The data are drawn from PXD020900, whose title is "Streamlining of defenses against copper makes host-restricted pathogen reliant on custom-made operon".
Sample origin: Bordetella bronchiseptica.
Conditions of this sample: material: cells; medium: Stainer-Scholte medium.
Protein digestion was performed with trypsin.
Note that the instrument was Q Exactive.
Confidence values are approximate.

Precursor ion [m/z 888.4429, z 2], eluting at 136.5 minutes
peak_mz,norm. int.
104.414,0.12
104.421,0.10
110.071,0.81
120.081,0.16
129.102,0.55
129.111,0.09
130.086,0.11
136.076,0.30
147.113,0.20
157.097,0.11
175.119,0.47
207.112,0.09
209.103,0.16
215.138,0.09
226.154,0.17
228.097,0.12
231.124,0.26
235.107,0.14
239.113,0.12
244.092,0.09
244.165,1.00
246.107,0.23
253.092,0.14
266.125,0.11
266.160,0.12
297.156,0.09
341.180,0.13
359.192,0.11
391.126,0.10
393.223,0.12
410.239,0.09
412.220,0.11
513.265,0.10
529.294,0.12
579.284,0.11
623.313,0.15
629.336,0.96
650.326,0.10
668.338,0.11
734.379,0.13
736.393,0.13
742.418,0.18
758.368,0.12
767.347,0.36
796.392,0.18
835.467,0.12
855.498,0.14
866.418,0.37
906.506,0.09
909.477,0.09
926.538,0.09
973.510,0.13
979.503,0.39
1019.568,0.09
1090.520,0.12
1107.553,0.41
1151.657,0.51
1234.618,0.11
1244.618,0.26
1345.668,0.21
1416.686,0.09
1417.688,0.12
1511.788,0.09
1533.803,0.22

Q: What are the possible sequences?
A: AYAGDM(ox)PQALIPGQATR (prob. 98%)

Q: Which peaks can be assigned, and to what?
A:
ion	m/z
Y immonium	136.076
y1+	175.119
a2+	207.112
b2+	235.107
internal-AGD	244.092
internal-PQA	297.156
internal-AGDM(ox)	391.126
internal-PQAL	410.239
y6+	629.336
y7+	742.418
y8+	855.498
y9+	926.538
y11+	1151.657
Probably co-isolated: SGTLATHQIVGMGEAFR (2+, m/z 887.95): b3+ 246.107, b4+ 359.192, y3+ 393.223, y5+ 579.284, b7+ 668.338, y7+ 767.347, b8+ 796.392, y8+ 866.418, b9+ 909.477, y9+ 979.503, y10+ 1107.553, y11+ 1244.618, y12+ 1345.668